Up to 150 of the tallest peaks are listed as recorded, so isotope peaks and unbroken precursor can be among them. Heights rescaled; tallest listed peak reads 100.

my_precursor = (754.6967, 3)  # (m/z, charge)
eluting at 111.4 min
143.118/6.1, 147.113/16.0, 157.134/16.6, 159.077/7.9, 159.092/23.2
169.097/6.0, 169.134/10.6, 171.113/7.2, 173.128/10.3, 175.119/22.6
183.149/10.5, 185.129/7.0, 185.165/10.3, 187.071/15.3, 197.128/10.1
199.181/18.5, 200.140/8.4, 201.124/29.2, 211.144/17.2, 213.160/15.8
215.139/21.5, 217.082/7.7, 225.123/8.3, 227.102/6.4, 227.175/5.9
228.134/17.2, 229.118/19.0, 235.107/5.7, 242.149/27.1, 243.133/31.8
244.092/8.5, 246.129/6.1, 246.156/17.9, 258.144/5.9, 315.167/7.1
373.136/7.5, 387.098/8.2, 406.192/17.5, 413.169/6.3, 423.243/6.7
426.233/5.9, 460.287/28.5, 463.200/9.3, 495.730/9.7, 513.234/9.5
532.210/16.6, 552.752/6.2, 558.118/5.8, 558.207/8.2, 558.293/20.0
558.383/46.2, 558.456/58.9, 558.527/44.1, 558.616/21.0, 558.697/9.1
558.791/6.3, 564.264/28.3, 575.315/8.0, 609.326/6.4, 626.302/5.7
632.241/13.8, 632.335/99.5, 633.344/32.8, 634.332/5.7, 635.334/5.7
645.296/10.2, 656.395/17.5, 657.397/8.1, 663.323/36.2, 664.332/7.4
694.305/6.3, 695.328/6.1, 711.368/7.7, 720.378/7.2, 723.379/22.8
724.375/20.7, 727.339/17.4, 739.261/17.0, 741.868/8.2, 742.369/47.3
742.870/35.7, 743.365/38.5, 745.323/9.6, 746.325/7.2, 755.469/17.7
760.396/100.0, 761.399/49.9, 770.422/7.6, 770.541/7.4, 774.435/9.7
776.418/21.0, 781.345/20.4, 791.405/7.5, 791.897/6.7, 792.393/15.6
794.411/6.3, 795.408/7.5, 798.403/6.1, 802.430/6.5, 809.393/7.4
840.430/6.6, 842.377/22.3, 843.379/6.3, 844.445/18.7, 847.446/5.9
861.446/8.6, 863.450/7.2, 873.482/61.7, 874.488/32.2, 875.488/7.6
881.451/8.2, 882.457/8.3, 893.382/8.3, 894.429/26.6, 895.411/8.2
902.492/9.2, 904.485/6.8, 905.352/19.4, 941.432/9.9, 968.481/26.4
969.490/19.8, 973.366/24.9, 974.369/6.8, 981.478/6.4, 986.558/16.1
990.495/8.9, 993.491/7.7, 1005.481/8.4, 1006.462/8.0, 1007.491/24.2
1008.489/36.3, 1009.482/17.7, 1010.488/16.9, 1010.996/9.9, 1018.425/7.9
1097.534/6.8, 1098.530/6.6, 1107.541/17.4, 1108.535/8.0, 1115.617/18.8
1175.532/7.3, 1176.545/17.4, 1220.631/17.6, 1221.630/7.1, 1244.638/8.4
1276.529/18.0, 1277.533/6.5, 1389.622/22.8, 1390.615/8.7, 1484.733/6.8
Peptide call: DAGEC(+57.02)VIC(+57.02)LEELLQGDTIAR
Reliability: 0.99
Molecular formula: C93H156N26O35S2 | Calculated mass: 2261.0668 Da | Protein match: E3 ubiquitin-protein ligase ZNRF1 (ZNRF1, Q8ND25) | Species: Homo sapiens | Order not fixed by the main ion series: D1-A2, C5-V6, T17-I18
Labelled peaks: 175.12 y1 | 246.16 y2 | 460.29 y4 | 575.32 y5 | 632.34 y6 | 760.40 y7 | 873.48 y8 | 986.56 y9 | 1115.62 y10 | 1244.64 y11 | 187.07 b2 | 244.09 b3 | 373.14 b4 | 632.24 b6 | 745.32 b7 | 905.35 b8 | 1018.43 b9 | 1276.53 b11 | 1389.62 b12 | 558.29 y5-NH3 | 159.08 a2 | 532.21 int. C(+57.02)LEE | 633.34 y6 isotope | 746.33 b7 isotope | 761.40 y7 isotope | 874.49 y8 isotope | 875.49 y8 2nd isotope | 1277.53 b11 isotope | 1390.62 b12 isotope

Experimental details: Species of origin: Homo sapiens. Sample conditions: strain: NB4; material: cells; medium: RPMI-1640; method: label-free nanoLC-MS/MS, Q Exactive, Top10 HCD. The protease here was trypsin. The technique used to fragment the peptides was HCD.